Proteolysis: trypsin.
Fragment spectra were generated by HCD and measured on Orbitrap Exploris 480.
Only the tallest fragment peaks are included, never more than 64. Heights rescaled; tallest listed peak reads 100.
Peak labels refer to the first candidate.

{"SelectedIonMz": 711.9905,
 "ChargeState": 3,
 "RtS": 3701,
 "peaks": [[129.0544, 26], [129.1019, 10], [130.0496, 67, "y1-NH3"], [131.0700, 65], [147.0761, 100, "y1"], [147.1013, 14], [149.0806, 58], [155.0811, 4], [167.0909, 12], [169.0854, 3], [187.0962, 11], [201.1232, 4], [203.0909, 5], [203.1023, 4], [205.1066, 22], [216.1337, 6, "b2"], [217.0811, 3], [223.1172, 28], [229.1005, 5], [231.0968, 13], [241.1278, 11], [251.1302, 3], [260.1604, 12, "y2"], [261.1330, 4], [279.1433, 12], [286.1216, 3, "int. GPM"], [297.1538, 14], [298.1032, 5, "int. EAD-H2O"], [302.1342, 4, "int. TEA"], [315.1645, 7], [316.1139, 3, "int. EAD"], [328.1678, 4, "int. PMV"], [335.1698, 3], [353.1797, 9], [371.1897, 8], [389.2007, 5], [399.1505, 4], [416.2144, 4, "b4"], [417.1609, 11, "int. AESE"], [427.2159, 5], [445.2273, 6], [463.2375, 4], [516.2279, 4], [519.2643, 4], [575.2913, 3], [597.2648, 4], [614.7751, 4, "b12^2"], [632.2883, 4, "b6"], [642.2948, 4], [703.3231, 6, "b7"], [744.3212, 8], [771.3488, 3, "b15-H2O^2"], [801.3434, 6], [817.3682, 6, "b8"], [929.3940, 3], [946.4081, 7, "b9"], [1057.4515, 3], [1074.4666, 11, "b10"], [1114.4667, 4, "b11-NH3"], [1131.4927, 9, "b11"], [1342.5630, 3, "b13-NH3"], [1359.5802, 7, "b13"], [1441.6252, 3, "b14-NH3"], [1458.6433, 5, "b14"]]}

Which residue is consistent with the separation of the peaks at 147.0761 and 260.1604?
Measured gap 113.0843 versus residue mass 113.0841: a match to leucine or isoleucine (L/I).

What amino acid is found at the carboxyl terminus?
Glutamine (Q)

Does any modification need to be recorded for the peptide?
None.

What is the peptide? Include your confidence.
SKAESEANEQGPMVTEADIQ, 99%